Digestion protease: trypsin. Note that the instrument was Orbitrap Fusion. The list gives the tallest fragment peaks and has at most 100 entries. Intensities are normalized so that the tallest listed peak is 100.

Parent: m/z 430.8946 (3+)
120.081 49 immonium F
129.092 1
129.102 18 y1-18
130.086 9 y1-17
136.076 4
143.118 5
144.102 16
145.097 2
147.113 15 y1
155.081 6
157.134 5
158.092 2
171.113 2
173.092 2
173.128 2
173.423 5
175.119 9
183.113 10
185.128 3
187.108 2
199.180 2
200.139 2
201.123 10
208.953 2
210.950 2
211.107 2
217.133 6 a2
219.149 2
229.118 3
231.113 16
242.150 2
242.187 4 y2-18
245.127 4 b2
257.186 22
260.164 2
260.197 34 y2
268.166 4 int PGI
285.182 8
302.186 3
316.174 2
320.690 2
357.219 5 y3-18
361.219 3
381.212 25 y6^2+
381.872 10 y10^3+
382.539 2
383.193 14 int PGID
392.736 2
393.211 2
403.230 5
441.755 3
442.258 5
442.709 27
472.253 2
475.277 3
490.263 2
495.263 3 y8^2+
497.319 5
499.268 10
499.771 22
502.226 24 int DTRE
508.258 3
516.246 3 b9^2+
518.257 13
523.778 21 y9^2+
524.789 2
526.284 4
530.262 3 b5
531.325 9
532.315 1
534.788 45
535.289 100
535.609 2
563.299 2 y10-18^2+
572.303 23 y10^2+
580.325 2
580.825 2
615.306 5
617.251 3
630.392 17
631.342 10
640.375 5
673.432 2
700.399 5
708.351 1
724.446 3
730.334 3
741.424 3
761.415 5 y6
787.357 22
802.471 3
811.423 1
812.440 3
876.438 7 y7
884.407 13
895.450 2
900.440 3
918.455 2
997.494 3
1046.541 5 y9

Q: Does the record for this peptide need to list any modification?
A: No reportable modification.

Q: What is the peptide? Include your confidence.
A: FPGIDTREDLK
Assignment confidence: secure, 99%